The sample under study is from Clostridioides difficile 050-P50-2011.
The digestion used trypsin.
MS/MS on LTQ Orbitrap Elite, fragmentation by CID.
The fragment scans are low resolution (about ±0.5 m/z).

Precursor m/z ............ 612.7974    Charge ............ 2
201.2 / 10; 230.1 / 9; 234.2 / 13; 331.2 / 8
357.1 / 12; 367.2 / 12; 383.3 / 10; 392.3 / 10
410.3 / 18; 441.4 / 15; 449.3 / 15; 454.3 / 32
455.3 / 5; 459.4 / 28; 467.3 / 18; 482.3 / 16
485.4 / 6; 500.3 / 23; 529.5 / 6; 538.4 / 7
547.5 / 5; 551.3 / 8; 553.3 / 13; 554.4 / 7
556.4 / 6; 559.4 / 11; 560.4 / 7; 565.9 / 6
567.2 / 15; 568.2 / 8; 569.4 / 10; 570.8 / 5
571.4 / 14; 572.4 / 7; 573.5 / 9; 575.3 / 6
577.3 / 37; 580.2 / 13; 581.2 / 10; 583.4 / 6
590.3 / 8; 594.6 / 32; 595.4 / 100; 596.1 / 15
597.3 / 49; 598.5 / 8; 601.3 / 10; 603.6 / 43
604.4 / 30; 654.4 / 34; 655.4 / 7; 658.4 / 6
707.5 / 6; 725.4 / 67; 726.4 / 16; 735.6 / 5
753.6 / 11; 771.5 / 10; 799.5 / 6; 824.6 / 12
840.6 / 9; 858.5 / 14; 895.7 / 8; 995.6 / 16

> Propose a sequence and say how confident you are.
EAEAVASLSHPN - very high, 99%

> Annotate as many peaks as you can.
b2 = 201.2, y2 = 230.1, y3 = 367.2, b4-H2O = 383.3, y4 = 454.3, y4 isotope = 455.3, b5-H2O = 482.3, b5 = 500.3, b6-H2O = 553.3, y5 = 567.2, b6 = 571.4, precursor-H2O^2 = 603.6, y6 = 654.4, y6 isotope = 655.4, b7 = 658.4, y7-H2O = 707.5, y7 = 725.4, y7 isotope = 726.4, b8 = 771.5, y8 = 824.6, b9-H2O = 840.6, b9 = 858.5, y9 = 895.7, b10 = 995.6